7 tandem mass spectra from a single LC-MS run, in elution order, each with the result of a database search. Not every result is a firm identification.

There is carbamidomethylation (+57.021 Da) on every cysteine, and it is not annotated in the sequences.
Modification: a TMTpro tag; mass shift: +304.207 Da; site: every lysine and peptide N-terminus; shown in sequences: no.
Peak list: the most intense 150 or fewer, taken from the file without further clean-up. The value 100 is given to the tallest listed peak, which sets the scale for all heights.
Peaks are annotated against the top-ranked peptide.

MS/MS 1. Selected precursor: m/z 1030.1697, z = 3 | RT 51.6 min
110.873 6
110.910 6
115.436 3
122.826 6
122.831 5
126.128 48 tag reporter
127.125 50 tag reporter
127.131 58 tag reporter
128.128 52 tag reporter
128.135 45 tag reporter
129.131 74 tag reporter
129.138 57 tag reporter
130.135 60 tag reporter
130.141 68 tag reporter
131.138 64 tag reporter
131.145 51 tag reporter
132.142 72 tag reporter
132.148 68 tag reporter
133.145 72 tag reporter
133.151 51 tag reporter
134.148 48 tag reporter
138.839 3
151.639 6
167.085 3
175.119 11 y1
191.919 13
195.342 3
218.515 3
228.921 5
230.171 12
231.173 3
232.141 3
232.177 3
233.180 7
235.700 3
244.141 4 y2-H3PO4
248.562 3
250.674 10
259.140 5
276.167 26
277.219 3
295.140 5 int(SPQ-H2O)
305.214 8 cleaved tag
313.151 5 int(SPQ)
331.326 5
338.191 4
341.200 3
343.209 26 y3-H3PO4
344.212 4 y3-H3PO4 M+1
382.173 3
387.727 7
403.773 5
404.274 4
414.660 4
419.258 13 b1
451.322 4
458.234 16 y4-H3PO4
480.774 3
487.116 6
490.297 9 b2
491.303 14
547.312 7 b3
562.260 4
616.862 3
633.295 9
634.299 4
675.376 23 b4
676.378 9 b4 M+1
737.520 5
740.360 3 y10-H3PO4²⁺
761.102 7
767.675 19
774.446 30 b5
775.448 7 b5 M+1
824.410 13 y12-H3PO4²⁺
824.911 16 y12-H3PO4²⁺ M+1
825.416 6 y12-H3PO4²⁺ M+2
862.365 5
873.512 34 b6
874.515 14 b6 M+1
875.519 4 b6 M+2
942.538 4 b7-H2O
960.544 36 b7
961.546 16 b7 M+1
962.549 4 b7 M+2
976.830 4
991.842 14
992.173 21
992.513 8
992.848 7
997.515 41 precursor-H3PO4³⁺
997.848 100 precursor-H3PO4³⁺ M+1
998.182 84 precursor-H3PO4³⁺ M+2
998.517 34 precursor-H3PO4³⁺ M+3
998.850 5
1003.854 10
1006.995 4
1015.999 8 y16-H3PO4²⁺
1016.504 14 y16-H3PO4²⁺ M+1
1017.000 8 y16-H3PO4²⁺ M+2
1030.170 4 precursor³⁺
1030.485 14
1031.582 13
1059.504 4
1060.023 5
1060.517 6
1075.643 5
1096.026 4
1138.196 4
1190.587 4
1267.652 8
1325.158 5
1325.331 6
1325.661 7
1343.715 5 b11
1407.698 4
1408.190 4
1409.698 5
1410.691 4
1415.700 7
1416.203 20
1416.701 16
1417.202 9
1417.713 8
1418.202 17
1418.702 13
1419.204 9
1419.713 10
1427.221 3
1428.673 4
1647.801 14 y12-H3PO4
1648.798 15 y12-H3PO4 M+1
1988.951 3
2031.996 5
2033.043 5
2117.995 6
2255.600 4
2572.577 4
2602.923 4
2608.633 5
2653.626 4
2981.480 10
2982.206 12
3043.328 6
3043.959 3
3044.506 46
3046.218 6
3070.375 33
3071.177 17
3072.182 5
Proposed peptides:
  NAGQVVSPQSAPACAENKN[+0.9840]DVS[+79.9663]R (80%)
  NAGQVVSPQSAPACAEN[+0.9840]KNDVS[+79.9663]R (10%)
Protein match: Sodium-driven chloride bicarbonate exchanger (Slc4a10, Q5DTL9)

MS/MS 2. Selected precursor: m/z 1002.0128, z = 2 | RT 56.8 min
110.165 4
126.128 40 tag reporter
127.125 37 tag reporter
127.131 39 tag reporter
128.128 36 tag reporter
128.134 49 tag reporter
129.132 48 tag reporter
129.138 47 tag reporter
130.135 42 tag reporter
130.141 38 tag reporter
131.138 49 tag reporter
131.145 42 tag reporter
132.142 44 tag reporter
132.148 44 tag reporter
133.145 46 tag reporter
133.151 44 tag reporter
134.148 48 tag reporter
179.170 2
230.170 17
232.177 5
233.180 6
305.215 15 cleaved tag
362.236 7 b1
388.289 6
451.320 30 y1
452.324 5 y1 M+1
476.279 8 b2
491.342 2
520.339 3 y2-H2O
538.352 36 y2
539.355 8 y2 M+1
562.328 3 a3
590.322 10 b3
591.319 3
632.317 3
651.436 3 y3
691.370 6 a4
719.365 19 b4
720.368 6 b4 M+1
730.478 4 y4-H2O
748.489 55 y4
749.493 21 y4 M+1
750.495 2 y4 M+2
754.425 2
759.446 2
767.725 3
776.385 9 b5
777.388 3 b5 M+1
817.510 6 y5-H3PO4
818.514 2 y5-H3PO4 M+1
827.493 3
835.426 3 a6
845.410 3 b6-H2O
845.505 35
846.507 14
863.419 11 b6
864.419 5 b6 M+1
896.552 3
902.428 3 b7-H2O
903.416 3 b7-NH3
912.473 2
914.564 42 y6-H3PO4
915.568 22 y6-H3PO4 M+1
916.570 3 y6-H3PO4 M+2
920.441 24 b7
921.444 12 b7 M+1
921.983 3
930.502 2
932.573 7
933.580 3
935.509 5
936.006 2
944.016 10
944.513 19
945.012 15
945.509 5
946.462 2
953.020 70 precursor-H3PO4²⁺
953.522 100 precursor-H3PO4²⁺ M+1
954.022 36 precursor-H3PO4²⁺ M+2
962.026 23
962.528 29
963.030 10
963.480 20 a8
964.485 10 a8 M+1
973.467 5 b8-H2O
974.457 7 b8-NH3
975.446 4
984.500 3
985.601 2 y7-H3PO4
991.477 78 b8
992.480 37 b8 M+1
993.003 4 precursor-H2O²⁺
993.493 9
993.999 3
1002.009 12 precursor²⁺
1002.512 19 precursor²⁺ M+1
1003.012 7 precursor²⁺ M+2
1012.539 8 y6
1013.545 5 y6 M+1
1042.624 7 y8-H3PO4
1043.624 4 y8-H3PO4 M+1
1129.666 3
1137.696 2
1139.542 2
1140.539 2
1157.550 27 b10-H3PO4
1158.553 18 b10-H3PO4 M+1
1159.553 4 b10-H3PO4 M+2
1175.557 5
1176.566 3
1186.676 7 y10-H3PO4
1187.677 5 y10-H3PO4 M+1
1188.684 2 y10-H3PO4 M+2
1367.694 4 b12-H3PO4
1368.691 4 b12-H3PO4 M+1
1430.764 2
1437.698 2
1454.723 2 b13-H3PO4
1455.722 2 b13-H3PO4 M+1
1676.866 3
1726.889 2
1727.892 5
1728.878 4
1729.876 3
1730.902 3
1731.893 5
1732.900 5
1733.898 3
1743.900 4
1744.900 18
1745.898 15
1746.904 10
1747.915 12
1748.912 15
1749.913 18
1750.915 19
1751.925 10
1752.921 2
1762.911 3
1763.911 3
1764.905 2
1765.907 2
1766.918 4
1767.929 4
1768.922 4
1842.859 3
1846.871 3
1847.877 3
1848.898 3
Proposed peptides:
  GNNEGSGAPS[+79.9663]PLSK (99%)
Protein match: Clathrin coat assembly protein AP180 (Snap91, Q61548) | Specificity: one end was not made by the enzyme

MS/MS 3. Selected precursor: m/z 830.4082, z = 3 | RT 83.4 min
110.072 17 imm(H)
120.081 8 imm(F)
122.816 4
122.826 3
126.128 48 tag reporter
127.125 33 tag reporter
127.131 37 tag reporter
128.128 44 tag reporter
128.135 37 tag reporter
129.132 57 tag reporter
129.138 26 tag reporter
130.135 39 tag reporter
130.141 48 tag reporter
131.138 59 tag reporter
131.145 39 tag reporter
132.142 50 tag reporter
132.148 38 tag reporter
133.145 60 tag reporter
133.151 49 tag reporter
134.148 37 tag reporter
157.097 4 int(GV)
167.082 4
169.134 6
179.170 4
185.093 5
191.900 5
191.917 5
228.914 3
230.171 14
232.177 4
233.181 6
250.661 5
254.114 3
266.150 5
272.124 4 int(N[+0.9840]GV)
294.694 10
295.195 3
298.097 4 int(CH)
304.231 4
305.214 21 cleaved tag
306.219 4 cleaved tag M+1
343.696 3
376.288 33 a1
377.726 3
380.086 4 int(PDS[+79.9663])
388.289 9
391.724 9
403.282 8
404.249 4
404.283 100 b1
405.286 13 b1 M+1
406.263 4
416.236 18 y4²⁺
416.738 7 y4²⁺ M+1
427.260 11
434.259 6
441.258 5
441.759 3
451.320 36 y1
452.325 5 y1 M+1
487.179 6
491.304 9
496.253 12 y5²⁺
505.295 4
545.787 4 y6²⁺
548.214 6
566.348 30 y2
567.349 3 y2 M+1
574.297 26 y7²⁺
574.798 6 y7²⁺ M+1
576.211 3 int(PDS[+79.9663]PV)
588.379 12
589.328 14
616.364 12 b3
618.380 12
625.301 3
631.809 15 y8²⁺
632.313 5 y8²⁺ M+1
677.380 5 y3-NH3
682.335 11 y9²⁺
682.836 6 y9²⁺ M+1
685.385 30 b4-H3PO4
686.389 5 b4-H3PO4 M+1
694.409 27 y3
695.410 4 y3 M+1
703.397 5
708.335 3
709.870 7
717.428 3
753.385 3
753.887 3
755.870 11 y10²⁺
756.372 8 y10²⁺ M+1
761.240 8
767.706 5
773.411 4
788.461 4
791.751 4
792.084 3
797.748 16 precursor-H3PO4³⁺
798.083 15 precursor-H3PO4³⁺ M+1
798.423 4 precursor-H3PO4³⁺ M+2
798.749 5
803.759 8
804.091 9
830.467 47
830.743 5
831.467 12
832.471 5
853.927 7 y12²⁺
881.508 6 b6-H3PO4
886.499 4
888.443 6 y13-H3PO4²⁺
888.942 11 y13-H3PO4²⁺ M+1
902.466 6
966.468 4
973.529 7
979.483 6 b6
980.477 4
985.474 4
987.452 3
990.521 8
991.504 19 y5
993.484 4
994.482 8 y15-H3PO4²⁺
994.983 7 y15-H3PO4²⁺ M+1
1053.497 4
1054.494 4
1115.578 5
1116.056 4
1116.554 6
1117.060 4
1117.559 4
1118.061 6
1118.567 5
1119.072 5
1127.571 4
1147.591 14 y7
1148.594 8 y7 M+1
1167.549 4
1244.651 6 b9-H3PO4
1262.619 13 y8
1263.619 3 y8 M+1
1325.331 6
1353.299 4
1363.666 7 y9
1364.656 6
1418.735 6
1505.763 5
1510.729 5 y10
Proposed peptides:
  VPDS[+79.9663]PVFTN[+0.9840]GVCHQDK (90%)
Protein match: Ubiquitin carboxyl-terminal hydrolase 43 (Usp43, Q8BUM9)

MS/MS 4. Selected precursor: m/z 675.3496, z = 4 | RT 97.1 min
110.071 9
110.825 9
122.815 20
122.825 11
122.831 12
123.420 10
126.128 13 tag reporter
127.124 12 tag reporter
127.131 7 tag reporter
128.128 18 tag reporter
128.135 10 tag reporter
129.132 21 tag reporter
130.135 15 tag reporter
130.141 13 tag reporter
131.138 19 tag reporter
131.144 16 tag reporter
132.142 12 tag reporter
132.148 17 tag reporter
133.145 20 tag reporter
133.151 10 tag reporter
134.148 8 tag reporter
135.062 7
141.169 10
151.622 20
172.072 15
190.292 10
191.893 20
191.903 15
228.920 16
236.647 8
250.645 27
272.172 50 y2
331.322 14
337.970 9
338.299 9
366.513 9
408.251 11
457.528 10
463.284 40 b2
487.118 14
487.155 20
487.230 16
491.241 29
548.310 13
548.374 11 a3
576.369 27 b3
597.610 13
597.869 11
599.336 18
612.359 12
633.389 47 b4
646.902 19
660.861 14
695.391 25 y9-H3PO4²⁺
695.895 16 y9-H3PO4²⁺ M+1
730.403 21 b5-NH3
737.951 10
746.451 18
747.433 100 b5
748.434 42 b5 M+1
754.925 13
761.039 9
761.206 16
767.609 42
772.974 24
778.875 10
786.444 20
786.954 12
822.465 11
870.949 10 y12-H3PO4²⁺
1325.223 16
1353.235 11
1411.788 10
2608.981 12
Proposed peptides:
  ASIGNIALS[+79.9663]PS[+79.9663]PVRKS[+79.9663]PR (95%)
Protein match: SH3-containing GRB2-like protein 3-interacting protein 1 (Sgip1, Q8VD37)

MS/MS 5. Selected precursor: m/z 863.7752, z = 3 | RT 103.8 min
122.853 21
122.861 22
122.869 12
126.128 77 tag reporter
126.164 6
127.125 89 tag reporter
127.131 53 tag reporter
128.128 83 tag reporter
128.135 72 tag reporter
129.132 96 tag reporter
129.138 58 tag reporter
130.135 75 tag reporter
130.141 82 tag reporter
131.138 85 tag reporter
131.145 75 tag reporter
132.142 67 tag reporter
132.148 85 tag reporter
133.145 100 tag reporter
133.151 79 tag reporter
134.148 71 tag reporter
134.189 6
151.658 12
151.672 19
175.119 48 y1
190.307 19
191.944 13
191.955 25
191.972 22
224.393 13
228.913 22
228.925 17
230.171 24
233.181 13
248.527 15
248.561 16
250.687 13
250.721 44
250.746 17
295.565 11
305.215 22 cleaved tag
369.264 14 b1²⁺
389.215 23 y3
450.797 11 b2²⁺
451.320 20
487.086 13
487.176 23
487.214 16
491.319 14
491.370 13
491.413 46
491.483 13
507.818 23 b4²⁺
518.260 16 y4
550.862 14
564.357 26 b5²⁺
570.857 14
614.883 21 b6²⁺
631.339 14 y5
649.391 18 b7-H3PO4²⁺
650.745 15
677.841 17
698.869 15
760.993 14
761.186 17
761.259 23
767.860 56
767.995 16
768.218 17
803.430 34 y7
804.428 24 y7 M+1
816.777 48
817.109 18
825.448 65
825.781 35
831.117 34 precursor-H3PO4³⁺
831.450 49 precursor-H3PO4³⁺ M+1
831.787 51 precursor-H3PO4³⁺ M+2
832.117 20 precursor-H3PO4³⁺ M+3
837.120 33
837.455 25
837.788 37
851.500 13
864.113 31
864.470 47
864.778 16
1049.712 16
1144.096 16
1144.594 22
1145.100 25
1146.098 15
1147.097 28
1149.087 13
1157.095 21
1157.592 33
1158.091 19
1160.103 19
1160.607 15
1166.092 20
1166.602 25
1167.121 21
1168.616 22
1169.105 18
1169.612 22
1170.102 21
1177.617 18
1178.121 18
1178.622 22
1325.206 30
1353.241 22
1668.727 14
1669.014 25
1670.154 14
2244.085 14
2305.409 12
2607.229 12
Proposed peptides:
  KYGGITS[+79.9663]FEN[+0.9840]TAIEVDR (70%)
  KYGGITS[+79.9663]FENTAIEVDR isolated at M+1 (15%)
Protein match: Sodium-dependent proline transporter (Slc6a7, Q6PGE7)

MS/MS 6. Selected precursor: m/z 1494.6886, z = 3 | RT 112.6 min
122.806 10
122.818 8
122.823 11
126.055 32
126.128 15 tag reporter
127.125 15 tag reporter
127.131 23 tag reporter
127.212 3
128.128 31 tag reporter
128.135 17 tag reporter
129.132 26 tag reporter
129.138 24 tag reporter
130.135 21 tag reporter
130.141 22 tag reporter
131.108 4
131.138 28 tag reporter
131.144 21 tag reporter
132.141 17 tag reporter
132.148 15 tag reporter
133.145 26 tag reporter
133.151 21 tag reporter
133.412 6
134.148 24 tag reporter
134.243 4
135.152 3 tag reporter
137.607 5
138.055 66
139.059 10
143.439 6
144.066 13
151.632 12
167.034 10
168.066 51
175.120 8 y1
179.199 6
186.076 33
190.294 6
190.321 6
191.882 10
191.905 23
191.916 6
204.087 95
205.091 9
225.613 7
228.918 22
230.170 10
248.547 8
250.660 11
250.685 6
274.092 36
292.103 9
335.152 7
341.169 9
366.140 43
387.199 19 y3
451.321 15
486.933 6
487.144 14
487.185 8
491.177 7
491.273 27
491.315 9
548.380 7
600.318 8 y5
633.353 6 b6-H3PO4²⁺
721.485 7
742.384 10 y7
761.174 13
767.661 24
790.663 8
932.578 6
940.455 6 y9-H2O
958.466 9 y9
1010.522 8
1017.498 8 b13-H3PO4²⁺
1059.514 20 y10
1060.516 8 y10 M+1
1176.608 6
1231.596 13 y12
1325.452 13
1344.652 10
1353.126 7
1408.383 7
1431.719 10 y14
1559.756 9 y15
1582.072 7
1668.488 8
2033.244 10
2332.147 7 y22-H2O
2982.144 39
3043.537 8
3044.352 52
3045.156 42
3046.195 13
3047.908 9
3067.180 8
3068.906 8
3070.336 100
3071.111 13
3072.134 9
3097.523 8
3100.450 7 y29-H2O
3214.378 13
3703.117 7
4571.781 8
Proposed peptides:
  QEKS[+79.9663]SDAS[+79.9663]SESVQTVSQM[+15.9949]EVQSLTATSEAANVPDR isolated at M+1 (15%)
  QEKSS[+79.9663]DAS[+79.9663]SESVQTVSQM[+15.9949]EVQSLTATSEAANVPDR isolated at M+1 (15%)
  QEKSS[+79.9663]DASS[+79.9663]ESVQTVSQM[+15.9949]EVQSLTATSEAANVPDR isolated at M+1 (10%)
  QEKS[+79.9663]SDASS[+79.9663]ESVQTVSQM[+15.9949]EVQSLTATSEAANVPDR isolated at M+1 (10%)

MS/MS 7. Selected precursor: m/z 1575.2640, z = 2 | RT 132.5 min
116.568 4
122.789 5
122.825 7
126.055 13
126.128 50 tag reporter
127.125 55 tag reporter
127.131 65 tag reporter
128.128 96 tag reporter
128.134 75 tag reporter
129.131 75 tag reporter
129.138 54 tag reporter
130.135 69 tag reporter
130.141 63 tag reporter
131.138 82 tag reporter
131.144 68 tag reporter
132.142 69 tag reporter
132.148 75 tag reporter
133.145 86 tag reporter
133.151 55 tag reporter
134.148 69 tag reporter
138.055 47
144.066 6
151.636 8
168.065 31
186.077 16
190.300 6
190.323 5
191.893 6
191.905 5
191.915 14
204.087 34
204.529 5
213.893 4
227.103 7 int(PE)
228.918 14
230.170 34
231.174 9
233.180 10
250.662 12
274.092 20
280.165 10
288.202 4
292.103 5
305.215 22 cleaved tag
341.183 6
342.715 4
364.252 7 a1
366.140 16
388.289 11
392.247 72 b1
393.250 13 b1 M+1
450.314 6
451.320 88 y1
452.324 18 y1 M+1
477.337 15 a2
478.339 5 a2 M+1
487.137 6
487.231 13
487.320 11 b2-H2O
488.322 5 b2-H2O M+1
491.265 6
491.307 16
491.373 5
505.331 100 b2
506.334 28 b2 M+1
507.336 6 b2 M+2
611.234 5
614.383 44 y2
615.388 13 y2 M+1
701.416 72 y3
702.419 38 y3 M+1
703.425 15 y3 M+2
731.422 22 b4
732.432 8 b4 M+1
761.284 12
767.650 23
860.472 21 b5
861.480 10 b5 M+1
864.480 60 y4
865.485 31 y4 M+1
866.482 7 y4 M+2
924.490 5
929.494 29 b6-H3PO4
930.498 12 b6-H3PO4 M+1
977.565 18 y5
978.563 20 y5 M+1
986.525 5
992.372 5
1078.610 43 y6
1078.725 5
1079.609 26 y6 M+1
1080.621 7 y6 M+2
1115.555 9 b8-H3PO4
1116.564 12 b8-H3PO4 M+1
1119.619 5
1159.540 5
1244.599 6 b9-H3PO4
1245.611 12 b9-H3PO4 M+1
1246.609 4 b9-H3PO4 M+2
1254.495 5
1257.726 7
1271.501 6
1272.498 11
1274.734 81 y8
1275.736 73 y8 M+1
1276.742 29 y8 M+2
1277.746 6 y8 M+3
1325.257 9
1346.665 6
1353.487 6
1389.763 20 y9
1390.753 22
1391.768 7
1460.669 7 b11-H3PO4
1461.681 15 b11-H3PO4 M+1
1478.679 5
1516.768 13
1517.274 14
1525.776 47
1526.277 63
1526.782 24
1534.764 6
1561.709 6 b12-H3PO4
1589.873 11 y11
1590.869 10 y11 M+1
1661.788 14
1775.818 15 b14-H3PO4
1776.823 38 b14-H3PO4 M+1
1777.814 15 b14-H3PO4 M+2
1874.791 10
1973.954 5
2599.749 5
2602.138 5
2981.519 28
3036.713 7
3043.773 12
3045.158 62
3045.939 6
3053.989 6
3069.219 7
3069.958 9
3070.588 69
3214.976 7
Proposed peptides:
  SLPEES[+79.9663]GEETDTVDPVTLYSYK isolated at M+2 (98%)
Protein match: Inter-alpha-trypsin inhibitor heavy chain H2 (Itih2, Q61703)

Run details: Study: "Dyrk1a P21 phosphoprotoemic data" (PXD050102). Sampled organism(s): Mus musculus. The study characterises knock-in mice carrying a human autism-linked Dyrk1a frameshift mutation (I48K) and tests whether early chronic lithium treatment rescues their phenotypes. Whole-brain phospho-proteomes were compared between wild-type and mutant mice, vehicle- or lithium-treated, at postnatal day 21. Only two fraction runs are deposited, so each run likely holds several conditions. Sample conditions: material: whole brain; time: postnatal day 21; extract: phosphopeptide immunoaffinity enrichment. Digest: trypsin. Precursors were fragmented using HCD; instrument: Orbitrap Fusion.